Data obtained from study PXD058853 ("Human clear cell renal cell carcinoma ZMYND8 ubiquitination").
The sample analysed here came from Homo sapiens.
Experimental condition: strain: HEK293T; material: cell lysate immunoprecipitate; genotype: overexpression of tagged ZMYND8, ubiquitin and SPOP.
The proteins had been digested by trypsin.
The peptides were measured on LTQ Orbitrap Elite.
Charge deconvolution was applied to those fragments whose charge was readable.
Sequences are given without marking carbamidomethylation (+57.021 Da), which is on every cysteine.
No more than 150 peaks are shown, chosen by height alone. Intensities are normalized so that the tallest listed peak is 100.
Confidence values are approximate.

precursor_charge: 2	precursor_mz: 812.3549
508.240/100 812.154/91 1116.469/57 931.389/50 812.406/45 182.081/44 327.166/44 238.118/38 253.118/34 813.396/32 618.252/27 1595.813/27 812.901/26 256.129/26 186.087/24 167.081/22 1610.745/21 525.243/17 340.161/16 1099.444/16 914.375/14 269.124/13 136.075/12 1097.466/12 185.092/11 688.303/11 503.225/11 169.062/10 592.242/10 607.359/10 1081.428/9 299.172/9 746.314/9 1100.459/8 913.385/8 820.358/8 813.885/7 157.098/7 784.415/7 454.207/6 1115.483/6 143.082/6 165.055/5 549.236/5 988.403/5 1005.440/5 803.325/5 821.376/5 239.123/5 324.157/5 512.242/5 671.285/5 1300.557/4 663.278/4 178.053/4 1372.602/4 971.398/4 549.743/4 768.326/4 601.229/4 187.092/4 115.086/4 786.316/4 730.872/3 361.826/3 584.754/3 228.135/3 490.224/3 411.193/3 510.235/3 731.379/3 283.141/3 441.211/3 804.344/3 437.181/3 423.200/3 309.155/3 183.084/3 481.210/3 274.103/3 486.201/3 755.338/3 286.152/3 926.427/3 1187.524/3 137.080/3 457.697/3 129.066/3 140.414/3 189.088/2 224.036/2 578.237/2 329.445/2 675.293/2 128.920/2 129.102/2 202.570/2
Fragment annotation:
mz,ion
182.081,y1
253.118,y2
324.157,y3
411.193,y4
508.240,y5
821.376,y9
186.087,b2
283.141,b3
340.161,b4
454.207,b5
525.243,b6
688.303,b7
803.325,b8
931.389,b10
988.403,b11
1116.469,b12
1300.557,b14
490.224,y5-H2O
804.344,y9-NH3
169.062,b2-NH3
437.181,b5-NH3
671.285,b7-NH3
913.385,b10-H2O
914.375,b10-NH3
1099.444,b12-NH3
115.086,int. AA-CO
129.066,int. GA
143.082,int. AA
157.098,int. PS-CO
167.081,int. PS-H2O
185.092,int. PS
238.118,int. PSA-H2O
256.129,int. PSA
269.124,int. PGN
327.166,int. PSAA
503.225,int. PGNAY
618.252,int. PGNAYD
136.075,Imm-Y
137.080,Imm-Y iso1
183.084,y1 iso1
187.092,b2 iso1
239.123,int. PSA-H2O iso1
Proposed peptides:
1. GQPGNAYDGAGQPSAAY, 0.99
Modifications: none; Error: -0.5 ppm; Cleavages seen: 14 of 16; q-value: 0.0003; Observed mass: 1622.695 Da; Termini: one end was not made by the enzyme